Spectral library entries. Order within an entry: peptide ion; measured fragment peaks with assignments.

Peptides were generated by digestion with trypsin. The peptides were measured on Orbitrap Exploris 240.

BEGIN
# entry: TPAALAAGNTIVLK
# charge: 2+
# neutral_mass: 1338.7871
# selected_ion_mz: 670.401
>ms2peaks
886.535 100 <y9>; 815.498 61 <y8>; 341.182 60 <b4>; 999.620 59 <y10>; 270.145 56 <b3>; 240.134 42 <int(PAA)>; 199.108 39 <b2>; 171.113 36 <a2>; 744.460 34 <y7>; 1070.658 32 <y11>;
244.165 31; 217.133 29; 1141.693 29 <y12>; 984.535 27; 260.197 25 <y2>; 199.181 24; 203.086 22; 353.218 21 <int(PAAL)>; 454.266 20 <b5>; 828.447 19;
169.097 18 <int(PA)>; 715.363 17; 252.134 16 <b3-H2O>; 359.265 16 <y3>; 547.796 15; 436.256 14 <b5-H2O>; 323.171 14 <b4-H2O>; 227.827 14; 313.187 13 <a4>; 426.270 12 <a5>;
868.454 12 <b10>; 971.457 12; 882.930 11; 424.256 10 <int(PAALA)>; 510.267 10; 507.293 10 <b6-H2O>; 619.877 10 <y13^2>; 155.081 9; 227.176 9; 227.811 9;
185.165 9; 325.224 9; 175.119 9; 882.427 9; 600.337 8; 242.150 8 <a3>; 284.125 8; 285.156 8; 1095.573 8; 228.134 8;
596.340 7 <b7>; 573.398 7 <y5>; 200.140 7; 1128.571 7; 1112.591 7; 1334.668 7; 398.240 7; 873.516 7; 157.133 7; 256.129 7;
472.350 7 <y4>; 187.144 7; 434.729 7; 556.308 6
END
Match confidence: 99%

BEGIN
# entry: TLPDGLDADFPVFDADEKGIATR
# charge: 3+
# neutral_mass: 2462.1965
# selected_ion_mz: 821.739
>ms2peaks
187.144 100 <a2>; 946.996 98; 709.868 80 <y13^2>; 1418.727 68 <y13>; 227.814 65; 175.119 53 <y1>; 750.361 53 <y21^3>; 203.084 43; 270.109 42 <int(PDG)>; 1115.581 42;
215.139 39 <b2>; 1222.606 38 <y11>; 960.520 37 <y9>; 1033.536 36; 1076.526 36 <y20^2>; 783.401 35 <b8>; 889.470 35 <y8>; 213.087 35; 1114.598 34; 185.092 34;
155.082 33; 1019.503 33; 611.808 32 <y11^2>; 517.310 32 <y5>; 210.025 31; 645.398 30 <y6>; 242.114 29; 1126.067 29; 355.199 28; 214.119 28;
1090.559 27; 159.092 27; 1075.544 27 <y10>; 982.522 27; 684.284 26; 284.197 26 <a3>; 816.451 26; 169.134 25; 1033.037 25; 729.410 25;
498.220 25 <int(PDGLD)>; 876.438 24 <y16^2>; 1125.043 24 <y21^2>; 988.533 24; 1116.570 24; 227.103 24; 760.418 24; 934.453 24; 774.445 23 <y7>; 227.830 23;
183.149 23; 171.113 22; 859.484 22; 1215.626 21; 169.097 21; 185.165 21; 226.118 21; 173.092 21; 302.098 20 <int(DAD)>; 268.165 20;
1566.808 20; 228.135 19; 311.172 19; 1407.706 18
END
Match confidence: 99%